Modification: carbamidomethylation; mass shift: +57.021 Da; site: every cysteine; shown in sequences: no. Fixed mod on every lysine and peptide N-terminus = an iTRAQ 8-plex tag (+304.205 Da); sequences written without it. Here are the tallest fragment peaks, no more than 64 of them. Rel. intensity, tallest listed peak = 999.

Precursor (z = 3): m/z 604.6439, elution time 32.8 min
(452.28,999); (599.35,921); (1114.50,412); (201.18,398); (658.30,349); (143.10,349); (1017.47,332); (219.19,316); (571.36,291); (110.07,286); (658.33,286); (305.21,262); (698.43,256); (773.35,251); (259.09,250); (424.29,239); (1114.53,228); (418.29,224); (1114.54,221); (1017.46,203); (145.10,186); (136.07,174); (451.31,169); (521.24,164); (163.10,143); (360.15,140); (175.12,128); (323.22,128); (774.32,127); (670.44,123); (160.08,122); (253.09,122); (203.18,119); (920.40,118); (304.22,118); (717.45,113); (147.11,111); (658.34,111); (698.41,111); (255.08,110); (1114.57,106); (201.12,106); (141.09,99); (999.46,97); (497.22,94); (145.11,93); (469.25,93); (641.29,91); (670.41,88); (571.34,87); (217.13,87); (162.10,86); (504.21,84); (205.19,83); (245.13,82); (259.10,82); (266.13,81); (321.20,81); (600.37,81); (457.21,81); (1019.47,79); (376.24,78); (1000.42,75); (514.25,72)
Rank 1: FFVPPFDHQSMR
Assignment confidence: 0.99
Monoisotopic mass: 1810.9132 Da
Mass error: -1.8 ppm
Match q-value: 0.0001
Order not fixed by the main ion series: Q9-M11
Peak labels:
452.28	b1
599.35	b2
1114.50	y9
658.30	y5
571.36	a2
110.07	imm(H)
773.35	y6
424.29	a1
1017.46	y8
521.24	y4
360.15	PFD internal
175.12	y1
670.44	a3
920.40	y7
698.41	b3
999.46	y8-H2O
641.29	y5-NH3
504.21	y4-NH3
457.21	PPFD internal
1000.42	y8-NH3

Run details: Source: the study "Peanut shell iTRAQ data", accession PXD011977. The sample under study is from Arachis hypogaea. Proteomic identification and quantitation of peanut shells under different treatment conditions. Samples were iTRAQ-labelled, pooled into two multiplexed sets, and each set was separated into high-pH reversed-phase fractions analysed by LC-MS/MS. Conditions of this sample: run type: fraction series; material: shell; extract: high-pH reversed-phase peptide fraction; itraq channels: mixed treatment conditions. The proteins had been digested by trypsin. The measurements were made on TripleTOF 5600.